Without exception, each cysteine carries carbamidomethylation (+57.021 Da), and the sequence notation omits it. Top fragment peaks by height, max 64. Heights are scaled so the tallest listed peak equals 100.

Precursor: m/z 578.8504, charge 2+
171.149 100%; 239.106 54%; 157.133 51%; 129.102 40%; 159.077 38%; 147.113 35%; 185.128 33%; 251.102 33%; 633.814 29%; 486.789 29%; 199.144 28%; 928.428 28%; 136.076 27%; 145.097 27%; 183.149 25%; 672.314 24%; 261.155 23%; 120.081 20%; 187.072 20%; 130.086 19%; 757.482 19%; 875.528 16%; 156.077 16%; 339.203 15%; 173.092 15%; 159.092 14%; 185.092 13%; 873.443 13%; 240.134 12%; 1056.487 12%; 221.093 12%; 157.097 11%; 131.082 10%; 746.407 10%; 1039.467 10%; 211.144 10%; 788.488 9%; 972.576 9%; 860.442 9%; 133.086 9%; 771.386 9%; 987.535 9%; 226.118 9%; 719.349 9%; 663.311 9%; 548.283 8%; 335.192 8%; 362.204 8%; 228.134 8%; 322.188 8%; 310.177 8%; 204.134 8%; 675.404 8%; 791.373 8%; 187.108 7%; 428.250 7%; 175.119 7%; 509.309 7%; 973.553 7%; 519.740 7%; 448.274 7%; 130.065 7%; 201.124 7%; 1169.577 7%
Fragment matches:
y1	147.11
y3	335.19
y4	448.27
y6	675.40
y7	788.49
y8	875.53
y9	972.58
y9++	486.79
b2	185.13
y1-H2O	129.10
y1-NH3	130.09
a2	157.13
int(SLQV)	428.25
Peptide matches:
1) IAPSLQVITSK (confidence 99%)
Mass error: -0.1 ppm; Bond coverage: 7 of 10; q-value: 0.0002; Species: Homo sapiens; Residues whose order the peaks leave open: I1-A2, Q6-V7, T9-S10

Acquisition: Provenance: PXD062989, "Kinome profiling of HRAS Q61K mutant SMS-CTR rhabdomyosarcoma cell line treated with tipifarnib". The specimen is from Homo sapiens. The sample: strain: SMS-CTR; material: rhabdomyosarcoma cell line; genotype: HRAS Q61K mutant; extract: multiplexed kinase inhibitor bead enrichment. Peptides were produced with trypsin as the protease. MS instrument: Q Exactive HF | fragmentation: HCD.